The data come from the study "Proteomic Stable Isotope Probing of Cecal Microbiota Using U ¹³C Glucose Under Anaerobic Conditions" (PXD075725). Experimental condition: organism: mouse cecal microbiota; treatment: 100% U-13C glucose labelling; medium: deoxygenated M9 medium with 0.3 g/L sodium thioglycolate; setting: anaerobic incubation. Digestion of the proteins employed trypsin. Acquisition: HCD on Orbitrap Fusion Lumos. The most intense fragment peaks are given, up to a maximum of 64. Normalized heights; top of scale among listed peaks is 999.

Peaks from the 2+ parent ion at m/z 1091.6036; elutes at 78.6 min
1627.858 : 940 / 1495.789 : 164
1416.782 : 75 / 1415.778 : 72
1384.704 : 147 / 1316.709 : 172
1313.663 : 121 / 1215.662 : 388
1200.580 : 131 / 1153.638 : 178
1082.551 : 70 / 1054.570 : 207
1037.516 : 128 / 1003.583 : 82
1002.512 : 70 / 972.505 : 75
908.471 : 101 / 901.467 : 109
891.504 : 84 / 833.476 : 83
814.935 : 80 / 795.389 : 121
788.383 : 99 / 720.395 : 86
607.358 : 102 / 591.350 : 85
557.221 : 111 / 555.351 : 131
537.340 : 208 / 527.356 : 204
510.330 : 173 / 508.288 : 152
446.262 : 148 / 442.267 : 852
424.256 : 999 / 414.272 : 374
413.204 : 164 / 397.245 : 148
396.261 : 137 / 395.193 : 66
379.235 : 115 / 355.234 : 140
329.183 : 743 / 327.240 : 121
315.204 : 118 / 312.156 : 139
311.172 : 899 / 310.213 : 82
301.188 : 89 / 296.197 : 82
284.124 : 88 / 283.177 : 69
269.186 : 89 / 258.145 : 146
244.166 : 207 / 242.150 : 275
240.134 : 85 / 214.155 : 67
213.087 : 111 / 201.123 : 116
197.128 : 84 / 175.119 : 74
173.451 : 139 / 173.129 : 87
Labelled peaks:
244.166,y2 +PK
315.204,y3 +A
591.350,y5 +YI
720.395,y6 +E
833.476,y7 +I
1003.583,y9 +AV
1215.662,y11 +PD
1316.709,y12 +T
1415.778,y13 +V
1627.858,y15 +PD
201.123,b2 +IS
442.267,b5 +IGA
555.351,b6 +I
296.197,b3-18
424.256,b5-18
537.340,b6-18
173.129,a2
414.272,a5
527.356,a6
240.134,SIG-18 internal
242.150,IGA internal
258.145,SIG internal
284.124,PDA internal
312.156,PDV internal
329.183,SIGA internal
355.234,IGAI internal
413.204,PDVT internal
1416.782,y13 13C
Putative peptide: ISIGAIPDVTPDAVIEYIAPK
Certainty: 99%
Other contenders: none in contention
Modifications: none
Monoisotopic mass: 2181.1933 Da
Precursor mass error: -0.3 ppm
Explained intensity: 60%
Observed mass: 2181.193 Da